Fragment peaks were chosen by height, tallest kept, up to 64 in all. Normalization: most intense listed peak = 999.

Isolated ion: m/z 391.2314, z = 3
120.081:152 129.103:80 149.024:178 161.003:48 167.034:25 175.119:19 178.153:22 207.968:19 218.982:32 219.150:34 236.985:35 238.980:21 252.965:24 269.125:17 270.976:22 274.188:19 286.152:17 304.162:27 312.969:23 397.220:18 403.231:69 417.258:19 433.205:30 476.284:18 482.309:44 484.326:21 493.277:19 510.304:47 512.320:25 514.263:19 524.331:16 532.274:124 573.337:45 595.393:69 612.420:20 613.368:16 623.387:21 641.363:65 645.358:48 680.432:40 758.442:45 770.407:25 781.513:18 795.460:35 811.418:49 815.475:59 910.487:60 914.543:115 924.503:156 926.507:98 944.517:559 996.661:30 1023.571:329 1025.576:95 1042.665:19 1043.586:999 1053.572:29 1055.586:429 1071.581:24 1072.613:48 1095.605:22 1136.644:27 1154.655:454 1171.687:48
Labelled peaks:
| m/z | ion |
|---|---|
| 274.188 | y2 |
| 403.231 | y3 |
| 532.274 | y4 |
| 645.358 | y5 |
| 758.442 | y6 |
| 914.543 | y7 |
| 1043.586 | y8 |
| 514.263 | y4-H2O |
| 1025.576 | y8-H2O |
| 397.220 | b3-NH3 |
| 510.304 | b4-NH3 |
| 623.387 | b5-NH3 |
| 1171.687 | parent |
| 512.320 | int(ERLL) |
Plausible peptides:
1. KERLLEERV [0.99]
Mods: none; Intensity explained: 31%; Cleavages seen: 7 of 8; Protein's organism: Homo sapiens; Observed mass: 1170.672 Da

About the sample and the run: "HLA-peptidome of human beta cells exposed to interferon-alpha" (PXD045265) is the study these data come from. The sample material stems from Homo sapiens. Immunopeptidomics of the human ECN90 beta-cell line, resting or exposed to interferon-alpha, to see how the cytokine changes the HLA class I peptide repertoire. Only interferon-alpha-treated runs are present in this subset, with biological replicates split into odd and even HPLC fractions. The sample: strain: ECN90 beta-cell line; material: pancreatic beta cells; treatment: interferon-alpha; fraction: odd HPLC fractions pool. Protease: none. Mass spectrometer used: Q Exactive HF.